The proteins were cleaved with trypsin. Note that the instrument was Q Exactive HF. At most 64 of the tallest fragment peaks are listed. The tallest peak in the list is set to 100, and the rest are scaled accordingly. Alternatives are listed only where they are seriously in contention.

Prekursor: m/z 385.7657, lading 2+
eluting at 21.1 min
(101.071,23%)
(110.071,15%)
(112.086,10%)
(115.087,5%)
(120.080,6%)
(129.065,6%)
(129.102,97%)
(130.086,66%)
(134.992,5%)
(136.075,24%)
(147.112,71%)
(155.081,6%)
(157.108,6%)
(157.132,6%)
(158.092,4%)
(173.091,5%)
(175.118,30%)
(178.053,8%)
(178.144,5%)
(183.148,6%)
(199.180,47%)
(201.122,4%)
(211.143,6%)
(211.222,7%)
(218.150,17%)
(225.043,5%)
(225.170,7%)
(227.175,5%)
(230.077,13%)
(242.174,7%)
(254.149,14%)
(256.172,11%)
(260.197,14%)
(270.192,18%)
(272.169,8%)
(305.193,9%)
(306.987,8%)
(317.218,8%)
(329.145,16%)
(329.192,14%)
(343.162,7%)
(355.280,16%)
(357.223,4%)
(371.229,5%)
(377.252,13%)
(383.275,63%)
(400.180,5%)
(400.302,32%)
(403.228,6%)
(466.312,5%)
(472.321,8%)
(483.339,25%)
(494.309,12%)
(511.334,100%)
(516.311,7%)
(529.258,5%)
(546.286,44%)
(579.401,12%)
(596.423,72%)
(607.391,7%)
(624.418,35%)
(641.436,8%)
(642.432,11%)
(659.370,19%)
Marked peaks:
* 112.086 = immonium R-NH3
* 129.102 = y1-H2O
* 130.086 = y1-NH3
* 147.112 = y1
* 256.172 = b5^2+
* 260.197 = y2
* 270.192 = b2
* 317.218 = y3
* 377.252 = parent-NH3^2+
* 483.339 = a5
* 494.309 = b5-NH3
* 511.334 = b5
* 596.423 = a6
* 607.391 = b6-NH3
* 624.418 = b6
Peptide candidates: {"RLALGLK": "moderate"}
Measured neutral mass: 769.517 Da